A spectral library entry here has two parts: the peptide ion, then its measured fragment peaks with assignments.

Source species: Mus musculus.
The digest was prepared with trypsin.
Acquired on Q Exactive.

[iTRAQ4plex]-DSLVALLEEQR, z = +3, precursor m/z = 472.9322
102.055, int 52 "imm(E)"
110.071, int 19
120.081, int 100
136.076, int 36
145.109, int 37 "tag ion"
154.047, int 14
158.092, int 14 "y1-NH3"
175.119, int 44 "y1"
197.128, int 12
201.123, int 13
217.134, int 84
218.162, int 10
226.118, int 14
229.100, int 76
232.142, int 12 "a1"
245.128, int 69
246.157, int 43
257.095, int 37
274.152, int 17
288.202, int 10
291.215, int 26
295.075, int 12
303.177, int 18 "y2"
315.215, int 10
345.224, int 28
358.223, int 20
358.258, int 11
359.241, int 59
360.201, int 14
362.252, int 13
372.124, int 16
373.220, int 24
374.158, int 35
376.150, int 22
376.188, int 12
393.743, int 14
402.249, int 15
404.300, int 12
416.262, int 10
429.735, int 58 "y7^2"
444.331, int 10
445.291, int 14
460.253, int 42 "b3"
470.346, int 14
498.316, int 11
537.303, int 23
550.801, int 13
551.300, int 40
555.362, int 30
559.320, int 43 "b4"
561.262, int 36 "y4"
573.375, int 12
586.820, int 10
587.318, int 10
630.361, int 36 "b5"
674.347, int 28 "y5"
687.357, int 15
715.358, int 11
731.367, int 13
799.449, int 13
858.466, int 18 "y7"
859.465, int 23
972.555, int 10
1101.591, int 20
Reliability: very strong, 98%